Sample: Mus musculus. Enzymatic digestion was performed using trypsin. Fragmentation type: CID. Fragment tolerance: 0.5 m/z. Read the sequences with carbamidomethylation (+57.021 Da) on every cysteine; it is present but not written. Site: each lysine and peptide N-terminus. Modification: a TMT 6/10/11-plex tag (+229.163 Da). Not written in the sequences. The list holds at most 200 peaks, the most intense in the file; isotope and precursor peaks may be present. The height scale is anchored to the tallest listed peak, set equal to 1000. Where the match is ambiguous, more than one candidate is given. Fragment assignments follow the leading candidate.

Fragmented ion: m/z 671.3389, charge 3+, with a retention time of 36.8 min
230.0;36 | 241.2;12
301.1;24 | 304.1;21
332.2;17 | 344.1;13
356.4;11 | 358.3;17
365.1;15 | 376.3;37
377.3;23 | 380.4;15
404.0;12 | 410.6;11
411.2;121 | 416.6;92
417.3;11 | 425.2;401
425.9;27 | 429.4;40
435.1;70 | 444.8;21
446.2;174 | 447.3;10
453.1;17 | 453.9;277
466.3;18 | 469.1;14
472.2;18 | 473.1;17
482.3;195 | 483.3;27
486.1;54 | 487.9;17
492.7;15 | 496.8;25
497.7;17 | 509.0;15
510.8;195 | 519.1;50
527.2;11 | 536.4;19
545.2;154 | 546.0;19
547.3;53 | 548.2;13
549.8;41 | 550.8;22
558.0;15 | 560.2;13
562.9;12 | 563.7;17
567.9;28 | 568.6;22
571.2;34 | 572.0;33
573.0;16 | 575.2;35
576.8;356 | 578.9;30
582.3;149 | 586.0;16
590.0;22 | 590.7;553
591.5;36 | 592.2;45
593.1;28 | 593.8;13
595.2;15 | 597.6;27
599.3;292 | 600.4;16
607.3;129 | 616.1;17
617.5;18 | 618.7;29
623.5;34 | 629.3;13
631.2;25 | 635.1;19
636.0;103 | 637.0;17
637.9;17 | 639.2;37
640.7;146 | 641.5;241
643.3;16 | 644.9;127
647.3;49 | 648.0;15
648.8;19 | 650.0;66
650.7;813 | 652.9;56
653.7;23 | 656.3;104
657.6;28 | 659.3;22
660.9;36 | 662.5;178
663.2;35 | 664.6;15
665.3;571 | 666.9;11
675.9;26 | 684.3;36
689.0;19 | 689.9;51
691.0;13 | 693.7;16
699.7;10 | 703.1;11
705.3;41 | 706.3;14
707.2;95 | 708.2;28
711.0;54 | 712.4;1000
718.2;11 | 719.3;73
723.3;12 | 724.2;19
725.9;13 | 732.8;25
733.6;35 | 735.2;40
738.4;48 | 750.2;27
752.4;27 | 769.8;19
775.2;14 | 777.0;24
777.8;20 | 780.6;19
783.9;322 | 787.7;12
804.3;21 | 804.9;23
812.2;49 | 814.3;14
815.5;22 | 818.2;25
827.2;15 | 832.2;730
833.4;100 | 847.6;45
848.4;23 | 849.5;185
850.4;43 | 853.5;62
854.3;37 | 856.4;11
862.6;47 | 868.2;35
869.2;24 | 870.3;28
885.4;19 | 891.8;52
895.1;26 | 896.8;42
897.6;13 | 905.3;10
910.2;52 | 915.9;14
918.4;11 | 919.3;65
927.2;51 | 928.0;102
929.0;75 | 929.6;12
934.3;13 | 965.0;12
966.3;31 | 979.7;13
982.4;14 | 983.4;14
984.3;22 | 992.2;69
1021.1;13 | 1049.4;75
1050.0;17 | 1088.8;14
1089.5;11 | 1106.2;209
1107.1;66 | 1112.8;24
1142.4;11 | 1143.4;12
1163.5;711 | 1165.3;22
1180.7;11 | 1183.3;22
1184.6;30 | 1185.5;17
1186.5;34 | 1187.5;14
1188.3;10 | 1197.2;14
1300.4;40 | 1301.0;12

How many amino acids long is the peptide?
Number of residues: 17.

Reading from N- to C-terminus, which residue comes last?
Arginine, i.e. R.

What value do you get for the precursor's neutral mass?
2010.995 Da, obtained as 3 × (m/z − 1.00728).

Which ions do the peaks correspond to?
y4: 446.2
y5: 575.2
y7: 832.2
y9: 1049.4
y11: 1163.5
y12^2: 650.7
y13^2: 707.2
b1: 301.1
b4: 599.3
b5: 712.4
b6: 849.5
b6^2: 425.2
b7^2: 453.9
b8^2: 482.3
b9^2: 510.8
b10^2: 590.7
b11^2: 639.2
b12^2: 719.3
b13^2: 783.9
b2-H2O: 411.2
y10-NH3^2 or y10-H2O^2: 545.2
prec-H2O^3: 665.3
y4 isotope: 447.3
b4 isotope: 600.4
y7 isotope: 833.4
b6 isotope: 850.4

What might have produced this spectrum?
AQGLLHGGGCPCEGTLR
Probability: 99%

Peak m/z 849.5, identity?
The peak at m/z 849.5 is the ion b6, which here means the first 6 residues (AQGLLH), charge 1+.